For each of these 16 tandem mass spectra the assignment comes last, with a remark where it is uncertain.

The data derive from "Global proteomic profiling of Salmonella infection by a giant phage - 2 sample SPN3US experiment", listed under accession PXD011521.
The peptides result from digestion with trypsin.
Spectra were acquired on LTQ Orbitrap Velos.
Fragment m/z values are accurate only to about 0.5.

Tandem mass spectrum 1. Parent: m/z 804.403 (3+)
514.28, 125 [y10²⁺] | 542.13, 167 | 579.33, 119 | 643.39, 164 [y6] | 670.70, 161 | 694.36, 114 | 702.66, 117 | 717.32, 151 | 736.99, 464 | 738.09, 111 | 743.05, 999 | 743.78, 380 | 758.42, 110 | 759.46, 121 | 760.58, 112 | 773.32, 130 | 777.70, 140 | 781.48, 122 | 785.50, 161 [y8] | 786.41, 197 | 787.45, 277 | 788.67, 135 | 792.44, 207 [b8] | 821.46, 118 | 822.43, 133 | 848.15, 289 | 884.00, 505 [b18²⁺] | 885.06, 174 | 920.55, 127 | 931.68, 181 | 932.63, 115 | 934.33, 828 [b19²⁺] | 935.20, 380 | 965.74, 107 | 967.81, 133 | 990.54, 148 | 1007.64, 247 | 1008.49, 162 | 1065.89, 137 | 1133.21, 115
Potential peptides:
1. GFTQLSSATDSASEELAATPKAVK selected as M+2 | good

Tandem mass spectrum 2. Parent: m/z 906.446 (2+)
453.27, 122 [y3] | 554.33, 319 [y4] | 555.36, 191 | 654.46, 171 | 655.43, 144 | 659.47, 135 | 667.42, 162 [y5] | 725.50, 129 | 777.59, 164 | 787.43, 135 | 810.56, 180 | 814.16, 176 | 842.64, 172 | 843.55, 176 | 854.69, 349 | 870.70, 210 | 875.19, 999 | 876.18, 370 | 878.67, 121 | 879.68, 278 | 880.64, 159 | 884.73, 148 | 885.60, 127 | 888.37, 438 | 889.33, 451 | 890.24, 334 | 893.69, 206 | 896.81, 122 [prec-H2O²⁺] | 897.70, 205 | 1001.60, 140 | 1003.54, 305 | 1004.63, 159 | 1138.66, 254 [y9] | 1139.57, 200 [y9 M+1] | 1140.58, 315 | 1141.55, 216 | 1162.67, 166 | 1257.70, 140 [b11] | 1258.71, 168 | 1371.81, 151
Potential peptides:
1. LVDITMTQNQITYDR selected as M+1 | speculative
2. LVDITMTQN(+0.98)QITYDR | speculative
3. LVDITMTQ(+0.98)NQITYDR | speculative
4. LVDITMTQNQ(+0.98)ITYDR | speculative

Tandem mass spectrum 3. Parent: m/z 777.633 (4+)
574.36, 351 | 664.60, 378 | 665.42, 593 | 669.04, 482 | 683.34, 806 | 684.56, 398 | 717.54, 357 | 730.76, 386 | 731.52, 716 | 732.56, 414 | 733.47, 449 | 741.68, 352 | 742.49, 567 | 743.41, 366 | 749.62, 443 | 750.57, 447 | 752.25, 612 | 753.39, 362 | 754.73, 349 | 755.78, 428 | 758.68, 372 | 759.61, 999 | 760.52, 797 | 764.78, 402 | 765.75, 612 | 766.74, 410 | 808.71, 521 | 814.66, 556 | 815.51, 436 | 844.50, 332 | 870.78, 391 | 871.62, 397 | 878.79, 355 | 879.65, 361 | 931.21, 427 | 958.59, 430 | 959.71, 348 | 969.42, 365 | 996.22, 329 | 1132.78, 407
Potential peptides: none found

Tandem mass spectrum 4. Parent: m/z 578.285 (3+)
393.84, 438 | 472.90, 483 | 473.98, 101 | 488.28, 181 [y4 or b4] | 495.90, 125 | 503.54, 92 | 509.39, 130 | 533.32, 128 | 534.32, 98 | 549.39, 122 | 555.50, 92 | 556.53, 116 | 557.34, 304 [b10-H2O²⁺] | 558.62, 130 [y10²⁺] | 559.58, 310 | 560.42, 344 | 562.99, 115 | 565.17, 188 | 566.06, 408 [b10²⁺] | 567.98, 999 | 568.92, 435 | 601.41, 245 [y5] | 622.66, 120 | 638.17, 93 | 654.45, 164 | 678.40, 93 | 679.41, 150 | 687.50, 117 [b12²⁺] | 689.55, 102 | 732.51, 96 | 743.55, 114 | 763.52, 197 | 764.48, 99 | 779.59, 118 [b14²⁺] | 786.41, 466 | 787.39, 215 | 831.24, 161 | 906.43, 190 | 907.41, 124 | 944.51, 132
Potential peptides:
1. LDQMEQEGTVLEALR selected as M+1 | tentative

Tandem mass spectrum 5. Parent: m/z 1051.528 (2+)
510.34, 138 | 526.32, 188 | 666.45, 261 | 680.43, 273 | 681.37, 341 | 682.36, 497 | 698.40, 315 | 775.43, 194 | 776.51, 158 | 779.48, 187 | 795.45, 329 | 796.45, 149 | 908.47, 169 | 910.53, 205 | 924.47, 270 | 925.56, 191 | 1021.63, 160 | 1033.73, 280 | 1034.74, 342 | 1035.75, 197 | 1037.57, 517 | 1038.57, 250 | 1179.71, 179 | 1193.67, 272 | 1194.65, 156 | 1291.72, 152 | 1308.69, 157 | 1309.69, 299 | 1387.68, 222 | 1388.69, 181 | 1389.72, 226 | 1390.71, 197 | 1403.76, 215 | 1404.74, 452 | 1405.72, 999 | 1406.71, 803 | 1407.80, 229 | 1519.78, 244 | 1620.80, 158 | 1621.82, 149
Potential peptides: not identified

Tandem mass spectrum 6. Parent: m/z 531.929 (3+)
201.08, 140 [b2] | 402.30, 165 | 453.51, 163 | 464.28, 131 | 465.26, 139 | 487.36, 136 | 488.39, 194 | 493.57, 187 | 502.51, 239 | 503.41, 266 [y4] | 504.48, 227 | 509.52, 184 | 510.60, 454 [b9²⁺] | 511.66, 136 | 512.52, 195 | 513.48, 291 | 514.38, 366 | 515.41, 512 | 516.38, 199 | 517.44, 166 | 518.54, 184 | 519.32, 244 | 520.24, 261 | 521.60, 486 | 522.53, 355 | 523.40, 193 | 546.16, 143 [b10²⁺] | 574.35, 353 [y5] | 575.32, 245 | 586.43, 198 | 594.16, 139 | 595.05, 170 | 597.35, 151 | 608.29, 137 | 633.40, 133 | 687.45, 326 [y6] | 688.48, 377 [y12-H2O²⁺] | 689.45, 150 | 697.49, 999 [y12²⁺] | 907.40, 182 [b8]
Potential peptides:
1. TVPM(+15.99)FN(+0.98)EALAELNK | fair
2. TVP(+15.99)MFN(+0.98)EALAELNK | speculative

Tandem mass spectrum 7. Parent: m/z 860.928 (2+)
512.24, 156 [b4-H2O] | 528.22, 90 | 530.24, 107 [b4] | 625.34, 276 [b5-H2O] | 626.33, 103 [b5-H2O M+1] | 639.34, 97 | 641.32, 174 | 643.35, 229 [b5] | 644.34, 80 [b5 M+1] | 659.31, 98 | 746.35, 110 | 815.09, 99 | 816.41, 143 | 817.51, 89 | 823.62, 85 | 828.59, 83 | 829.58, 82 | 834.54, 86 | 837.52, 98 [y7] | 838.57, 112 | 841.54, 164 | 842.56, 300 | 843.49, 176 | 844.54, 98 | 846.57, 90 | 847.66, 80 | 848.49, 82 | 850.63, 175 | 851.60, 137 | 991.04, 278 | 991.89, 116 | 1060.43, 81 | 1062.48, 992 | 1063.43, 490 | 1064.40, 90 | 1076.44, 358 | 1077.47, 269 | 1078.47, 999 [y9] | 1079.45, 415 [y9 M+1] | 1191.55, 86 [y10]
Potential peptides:
1. WELTIP(+15.99)QELAYGER | speculative

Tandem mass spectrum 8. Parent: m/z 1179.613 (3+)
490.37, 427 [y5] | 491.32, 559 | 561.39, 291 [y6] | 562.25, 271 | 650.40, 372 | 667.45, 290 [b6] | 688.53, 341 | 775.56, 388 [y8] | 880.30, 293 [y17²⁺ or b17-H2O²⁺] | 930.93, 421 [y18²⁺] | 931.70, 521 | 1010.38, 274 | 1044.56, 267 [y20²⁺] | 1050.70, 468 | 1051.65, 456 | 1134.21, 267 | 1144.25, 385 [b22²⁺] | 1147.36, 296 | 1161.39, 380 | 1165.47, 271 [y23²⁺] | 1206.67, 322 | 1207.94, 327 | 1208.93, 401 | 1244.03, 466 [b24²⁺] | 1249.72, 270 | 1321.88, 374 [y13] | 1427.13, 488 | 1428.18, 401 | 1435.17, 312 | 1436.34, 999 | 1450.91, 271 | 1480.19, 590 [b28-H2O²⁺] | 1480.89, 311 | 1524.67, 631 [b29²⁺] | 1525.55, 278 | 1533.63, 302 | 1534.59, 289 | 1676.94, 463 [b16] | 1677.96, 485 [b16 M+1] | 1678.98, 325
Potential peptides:
1. DQLNPVPAM(+15.99)LLGALNLTPIEVAQAFQ(+0.98)TIASGGNR | tentative
2. DQLNPVPAM(+15.99)LLGALNLTPIEVAQ(+0.98)AFQTIASGGNR | speculative
3. DQLNPVP(+15.99)AMLLGALNLTPIEVAQAFQ(+0.98)TIASGGNR | speculative
4. DQLNPVPAM(+15.99)LLGALNLTPIEVAQAFQTIASGGN(+0.98)R | speculative

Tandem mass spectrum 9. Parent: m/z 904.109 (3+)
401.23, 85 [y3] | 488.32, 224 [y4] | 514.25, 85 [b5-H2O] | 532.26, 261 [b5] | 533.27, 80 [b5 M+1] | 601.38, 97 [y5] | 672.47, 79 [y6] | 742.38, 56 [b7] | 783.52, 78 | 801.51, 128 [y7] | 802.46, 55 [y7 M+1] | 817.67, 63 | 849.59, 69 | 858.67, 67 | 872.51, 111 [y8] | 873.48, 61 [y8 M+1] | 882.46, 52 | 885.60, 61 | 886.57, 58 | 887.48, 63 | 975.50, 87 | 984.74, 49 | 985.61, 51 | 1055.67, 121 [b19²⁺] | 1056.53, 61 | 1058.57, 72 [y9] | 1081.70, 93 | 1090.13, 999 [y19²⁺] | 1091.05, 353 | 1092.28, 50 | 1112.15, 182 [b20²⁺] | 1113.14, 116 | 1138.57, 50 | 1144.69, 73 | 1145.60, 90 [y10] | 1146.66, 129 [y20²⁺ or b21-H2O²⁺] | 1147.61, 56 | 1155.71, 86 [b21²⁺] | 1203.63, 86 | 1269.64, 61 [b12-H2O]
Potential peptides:
1. LM(+15.99)SAIPLNGVC(+57.02)DS(+27.99)YSWAEAISLLR | fair
2. LM(+15.99)SAIPLNGVC(+57.02)DSYS(+27.99)WAEAISLLR | speculative

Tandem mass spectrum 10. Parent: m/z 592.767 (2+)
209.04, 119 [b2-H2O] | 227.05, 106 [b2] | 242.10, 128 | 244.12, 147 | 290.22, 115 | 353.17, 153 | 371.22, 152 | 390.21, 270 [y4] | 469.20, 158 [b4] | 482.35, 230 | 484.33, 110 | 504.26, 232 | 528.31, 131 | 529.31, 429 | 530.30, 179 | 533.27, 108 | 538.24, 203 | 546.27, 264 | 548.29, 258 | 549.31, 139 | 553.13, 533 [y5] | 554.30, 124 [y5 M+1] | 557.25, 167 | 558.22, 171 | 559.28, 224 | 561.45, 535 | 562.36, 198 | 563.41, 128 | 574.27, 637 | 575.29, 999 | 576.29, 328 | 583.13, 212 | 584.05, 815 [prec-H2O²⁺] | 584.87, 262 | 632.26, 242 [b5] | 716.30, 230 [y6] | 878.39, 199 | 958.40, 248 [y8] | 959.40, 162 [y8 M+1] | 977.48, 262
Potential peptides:
1. (+26.02)-AENQYYGTGR | speculative

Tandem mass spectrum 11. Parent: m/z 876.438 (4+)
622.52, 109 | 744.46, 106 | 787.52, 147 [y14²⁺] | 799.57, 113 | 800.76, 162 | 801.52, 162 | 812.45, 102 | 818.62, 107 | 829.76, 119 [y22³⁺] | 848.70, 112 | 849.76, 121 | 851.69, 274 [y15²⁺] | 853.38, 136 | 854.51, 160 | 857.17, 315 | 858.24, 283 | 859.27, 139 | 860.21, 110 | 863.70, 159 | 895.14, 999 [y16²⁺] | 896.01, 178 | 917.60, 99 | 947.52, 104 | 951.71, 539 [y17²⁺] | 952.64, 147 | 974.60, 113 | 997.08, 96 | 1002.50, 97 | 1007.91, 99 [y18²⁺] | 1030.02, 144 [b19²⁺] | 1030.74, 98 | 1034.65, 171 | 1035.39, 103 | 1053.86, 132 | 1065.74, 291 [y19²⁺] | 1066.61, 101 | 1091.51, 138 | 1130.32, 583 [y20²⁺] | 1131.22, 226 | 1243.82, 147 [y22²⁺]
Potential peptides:
1. TEITAN(+0.98)SADINIEDLISQEDVVVTLSHQGYVK | speculative
2. TEITANSADINIEDLISQEDVVVTLSHQGYVK selected as M+1 | speculative
3. TEITANSADIN(+0.98)IEDLISQEDVVVTLSHQGYVK | speculative

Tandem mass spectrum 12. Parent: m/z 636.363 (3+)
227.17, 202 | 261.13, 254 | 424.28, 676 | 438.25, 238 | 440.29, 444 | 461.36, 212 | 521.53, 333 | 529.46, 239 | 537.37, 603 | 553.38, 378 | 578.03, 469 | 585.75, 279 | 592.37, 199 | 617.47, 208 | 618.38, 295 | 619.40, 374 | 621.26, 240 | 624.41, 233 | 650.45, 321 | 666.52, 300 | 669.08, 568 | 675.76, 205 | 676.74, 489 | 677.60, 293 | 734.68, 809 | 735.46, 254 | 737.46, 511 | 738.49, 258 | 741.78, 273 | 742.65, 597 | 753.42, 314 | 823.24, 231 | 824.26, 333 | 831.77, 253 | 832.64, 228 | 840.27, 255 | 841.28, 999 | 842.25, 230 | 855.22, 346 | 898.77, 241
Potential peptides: not identified

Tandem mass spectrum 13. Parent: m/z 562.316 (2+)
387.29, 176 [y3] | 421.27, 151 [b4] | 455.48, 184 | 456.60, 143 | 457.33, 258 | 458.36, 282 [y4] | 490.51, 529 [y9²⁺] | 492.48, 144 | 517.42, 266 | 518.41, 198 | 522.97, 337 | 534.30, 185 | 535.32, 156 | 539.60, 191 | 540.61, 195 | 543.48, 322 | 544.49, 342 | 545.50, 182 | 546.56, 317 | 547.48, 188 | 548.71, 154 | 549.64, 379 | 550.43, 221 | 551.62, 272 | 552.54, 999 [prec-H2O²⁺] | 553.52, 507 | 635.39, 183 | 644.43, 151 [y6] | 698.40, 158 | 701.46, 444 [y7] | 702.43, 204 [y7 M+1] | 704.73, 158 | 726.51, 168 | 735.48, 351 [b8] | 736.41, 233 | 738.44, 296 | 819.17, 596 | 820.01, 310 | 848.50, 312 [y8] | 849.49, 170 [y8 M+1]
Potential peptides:
1. AAMFGSVAVIR selected as M+2 | good

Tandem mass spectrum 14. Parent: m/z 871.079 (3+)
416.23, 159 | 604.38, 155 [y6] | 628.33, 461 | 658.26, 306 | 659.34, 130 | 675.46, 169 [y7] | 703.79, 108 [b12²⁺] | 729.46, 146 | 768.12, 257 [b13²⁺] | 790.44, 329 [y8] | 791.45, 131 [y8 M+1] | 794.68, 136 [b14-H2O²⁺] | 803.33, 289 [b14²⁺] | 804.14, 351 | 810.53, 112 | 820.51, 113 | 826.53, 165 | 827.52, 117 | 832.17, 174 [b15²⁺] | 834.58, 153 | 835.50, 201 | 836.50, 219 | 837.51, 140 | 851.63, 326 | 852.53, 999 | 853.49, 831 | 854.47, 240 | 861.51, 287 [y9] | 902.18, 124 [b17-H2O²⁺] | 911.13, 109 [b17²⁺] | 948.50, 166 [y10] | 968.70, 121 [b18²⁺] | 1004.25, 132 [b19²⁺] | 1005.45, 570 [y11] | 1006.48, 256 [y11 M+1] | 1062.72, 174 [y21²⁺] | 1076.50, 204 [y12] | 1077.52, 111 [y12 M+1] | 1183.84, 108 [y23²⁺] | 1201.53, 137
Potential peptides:
1. LMEIAQQQHAQQQAGSADASANNAK selected as M+1 | good

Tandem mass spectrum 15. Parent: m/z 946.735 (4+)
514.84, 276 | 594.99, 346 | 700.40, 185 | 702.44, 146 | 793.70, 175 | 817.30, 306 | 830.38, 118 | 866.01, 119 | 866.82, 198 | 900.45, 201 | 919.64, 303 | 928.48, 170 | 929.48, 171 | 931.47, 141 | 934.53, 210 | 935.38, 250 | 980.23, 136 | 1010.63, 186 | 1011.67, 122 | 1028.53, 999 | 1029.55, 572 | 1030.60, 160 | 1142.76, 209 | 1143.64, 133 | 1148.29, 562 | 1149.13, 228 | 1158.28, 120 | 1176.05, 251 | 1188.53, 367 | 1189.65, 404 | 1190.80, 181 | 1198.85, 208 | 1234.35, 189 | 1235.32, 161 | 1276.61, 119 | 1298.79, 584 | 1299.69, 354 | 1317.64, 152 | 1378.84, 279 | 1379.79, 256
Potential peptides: no confident match

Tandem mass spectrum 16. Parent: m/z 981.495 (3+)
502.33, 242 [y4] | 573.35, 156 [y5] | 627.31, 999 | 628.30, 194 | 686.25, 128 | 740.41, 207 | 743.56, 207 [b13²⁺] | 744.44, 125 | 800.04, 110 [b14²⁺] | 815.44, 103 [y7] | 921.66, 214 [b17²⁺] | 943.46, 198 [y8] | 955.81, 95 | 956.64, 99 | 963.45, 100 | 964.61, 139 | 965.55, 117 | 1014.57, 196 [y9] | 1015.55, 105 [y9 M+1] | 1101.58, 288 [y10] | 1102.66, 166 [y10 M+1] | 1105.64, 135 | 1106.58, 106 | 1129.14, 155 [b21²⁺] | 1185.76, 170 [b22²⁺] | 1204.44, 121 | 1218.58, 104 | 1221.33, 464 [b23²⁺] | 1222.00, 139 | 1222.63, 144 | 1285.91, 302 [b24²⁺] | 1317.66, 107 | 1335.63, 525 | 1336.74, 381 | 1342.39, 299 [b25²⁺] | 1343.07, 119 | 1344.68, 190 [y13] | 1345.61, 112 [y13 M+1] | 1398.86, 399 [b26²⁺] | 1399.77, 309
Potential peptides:
1. SVNDVKEDEQILDIGDASAQQ(+0.98)LAEILK | fair
2. SVNDVKEDEQILDIGDASAQ(+0.98)QLAEILK | speculative